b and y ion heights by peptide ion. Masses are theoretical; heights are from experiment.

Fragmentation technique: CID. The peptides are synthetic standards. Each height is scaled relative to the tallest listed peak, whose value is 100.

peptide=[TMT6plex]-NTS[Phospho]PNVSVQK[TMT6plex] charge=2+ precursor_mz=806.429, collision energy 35
1268.6449[3] y9,1236.5823[3] b9,1167.5972[1] y8,1108.5237[2] b8,1000.5989[100] y7,922.4233[10] b6,823.3549[2] b5,789.5032[15] y5
709.3120[3] b4,690.4348[20] y4,612.2592[3] b3,603.4027[7] y3,504.3343[9] y2,445.2608[4] b2,376.2757[9] y1,344.2131[6] b1

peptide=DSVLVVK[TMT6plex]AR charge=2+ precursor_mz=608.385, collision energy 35
1041.6505[14] b8,1013.7032[1] y7,970.6135[8] b7,914.6348[13] y6,801.5508[17] y5,702.4824[21] y4,603.4139[8] y3,550.8713[100] y8++
521.3289[3] b8++,514.2871[7] b5,507.3553[11] y7++,485.8104[2] b7++,457.8211[13] y6++,415.2187[10] b4,401.2790[9] y5++,351.7448[5] y4++
302.1347[10] b3,246.1561[3] y2,175.1190[8] y1

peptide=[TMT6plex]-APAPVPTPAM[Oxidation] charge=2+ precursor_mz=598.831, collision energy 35
1031.6086[5] b9,896.4546[2] y9,863.5188[42] b7,728.3647[5] y7,665.4184[90] b5,566.3500[100] b4,532.2436[72] y5,469.2972[5] b3
334.1431[27] y3,301.2073[2] b1,237.0903[1] y2

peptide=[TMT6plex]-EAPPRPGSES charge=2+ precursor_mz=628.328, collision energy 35
897.4424[52] y9,826.4053[75] y8,780.4565[13] b5,729.3526[6] y7,632.2998[2] y6,575.8063[100] b9++,527.3027[9] b3,511.2850[10] b8++
476.1987[37] y5,467.7690[3] b7++,439.2583[1] b6++,430.2499[60] b2,413.7063[1] y8++,390.7319[24] b5++,359.2128[55] b1,235.0925[1] y2

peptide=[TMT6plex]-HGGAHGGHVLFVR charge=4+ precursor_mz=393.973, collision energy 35
803.4110[1] b7,699.8832[5] b12++,689.3681[1] b5,633.4083[4] y5,603.8282[2] y12++,576.8148[3] b10++,552.3091[5] b4,546.8067[1] y10++
534.3398[31] y4,520.2728[30] b9++,511.2881[7] y9++,481.2720[2] b3,470.7386[100] b8++,466.9246[2] b12+++,442.7587[6] y8++,433.9018[3] b11+++
424.2506[1] b2,421.2558[43] y3,414.2480[2] y7++,402.8879[2] y12+++,402.2091[5] b7++,385.7372[9] y6++,384.8790[15] b10+++,383.8807[3] y11+++
373.6984[7] b6++,367.2291[23] b1,364.8736[4] y10+++,347.1843[14] b9+++,345.1877[5] b5++,341.1945[9] y9+++,317.2078[4] y5++,314.1615[14] b8+++
276.6582[2] b4++,274.1874[3] y2,267.6736[3] y4++,241.1397[3] b3++,230.4609[3] b5+++,212.6289[3] b2++,184.1182[3] b1++,175.1190[4] y1

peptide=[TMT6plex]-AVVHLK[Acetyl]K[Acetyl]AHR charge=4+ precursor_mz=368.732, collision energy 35
749.4871[1] b5,723.4260[5] y5,636.4031[4] b4,586.3566[5] y9++,580.8713[9] b8++,553.3205[14] y4,545.3527[18] b7++,536.8223[5] y8++
499.3441[65] b3,487.2881[67] y7++,460.3000[14] b6++,433.2696[8] b9+++,418.7587[100] y6++,400.2757[36] b2,391.2401[1] y9+++,383.2150[23] y3
363.9042[10] b7+++,362.2166[24] y5++,358.2173[17] y8+++,325.1945[78] y7+++,318.7052[43] b4++,312.1779[26] y2,301.2073[8] b1,279.5082[3] y6+++
277.1639[4] y4++,175.1190[16] y1,156.5926[5] y2++

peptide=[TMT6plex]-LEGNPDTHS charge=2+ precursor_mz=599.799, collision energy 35
956.4886[58] b7,856.3431[56] y8,855.4410[100] b6,740.4140[4] b5,727.3005[8] y7,670.2791[3] y6,643.3613[27] b4,556.2361[59] y5
547.2774[89] b8++,529.3184[18] b3,472.2969[16] b2,459.1834[6] y4,364.1539[2] y7++,344.1565[37] y3,343.2543[6] b1,335.6432[2] y6++
243.1088[15] y2,230.0953[14] y4++